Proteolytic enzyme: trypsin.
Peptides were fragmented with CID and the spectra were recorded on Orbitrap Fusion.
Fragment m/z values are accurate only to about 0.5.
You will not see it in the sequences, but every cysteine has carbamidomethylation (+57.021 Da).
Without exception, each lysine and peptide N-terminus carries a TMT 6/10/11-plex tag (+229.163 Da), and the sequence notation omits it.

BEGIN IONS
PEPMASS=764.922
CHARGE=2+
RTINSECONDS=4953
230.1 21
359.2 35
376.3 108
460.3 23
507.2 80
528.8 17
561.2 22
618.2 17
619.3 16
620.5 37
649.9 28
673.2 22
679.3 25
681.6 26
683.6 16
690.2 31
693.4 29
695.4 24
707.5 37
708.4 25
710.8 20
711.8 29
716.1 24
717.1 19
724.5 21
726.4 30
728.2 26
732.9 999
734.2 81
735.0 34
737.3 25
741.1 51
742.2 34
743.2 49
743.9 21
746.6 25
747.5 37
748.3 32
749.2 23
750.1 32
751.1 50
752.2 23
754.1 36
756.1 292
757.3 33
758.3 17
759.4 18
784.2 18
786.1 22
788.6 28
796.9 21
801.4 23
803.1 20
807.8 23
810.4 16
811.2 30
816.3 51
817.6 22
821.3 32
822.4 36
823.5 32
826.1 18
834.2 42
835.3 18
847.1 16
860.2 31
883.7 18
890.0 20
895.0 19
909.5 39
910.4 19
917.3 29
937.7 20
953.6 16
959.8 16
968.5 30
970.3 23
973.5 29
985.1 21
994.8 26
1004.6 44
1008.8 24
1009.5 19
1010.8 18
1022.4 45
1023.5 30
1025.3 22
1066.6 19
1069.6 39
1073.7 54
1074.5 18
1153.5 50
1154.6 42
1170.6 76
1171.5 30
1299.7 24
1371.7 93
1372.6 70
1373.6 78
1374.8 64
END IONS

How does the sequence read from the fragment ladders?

The 2+ precursor ion, m/z 764.922, has neutral mass 1527.829 Da.

Series: y; read from: C-terminus; start: water plus a proton (19.018):
y1 376.3: +357.3 = K(+229.16)
y2 507.2: +130.9 = M
y3 620.5: +113.3 = L/I
y4 707.5: +87.0 = S
y6 968.5: +261.0 = a gap that may be C(+57.02) + T, or F + N, or M(+15.99) + N (this step gives no order)
y7 1069.6: +101.1 = T
y8 1170.6: +101.0 = T
What is left from the last y ion to MH+: 358.2 = E with the terminal +229.16

b series read N-terminus first; origin at a proton (1.007):
b2 460.3: +459.3 = a gap that may be D + D, or E + T, or M + V, after taking off the terminal +229.16 (this step gives no order)
b? 822.4: +362.1 = a gap, not read here
b? 909.5: +87.1 = S
b? 1022.4: +112.9 = L/I
(MH+ - H2O) less the final b ion: 488.4 = a gap that may be K(+229.16) + M (this step gives no order)

Partial sequence: ETT[261.0 Da]SLMK. Read L as L or I.

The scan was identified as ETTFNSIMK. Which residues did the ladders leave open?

261.0 = FN (calculated 261.111)
Calculated mass 1527.837 Da; observed 1527.829 Da.

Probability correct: 99%
Ion assignments:
mz,ion
756.1,p-H2O++
376.3,y1
507.2,y2
1170.6,y8
1022.4,b7
1004.6,b7-H2O
909.5,b6
1069.6,y7
620.5,y3
707.5,y4
822.4,b5
1171.5,y8 isotope
1023.5,b7 isotope
968.5,y6
460.3,b2
910.4,b6 isotope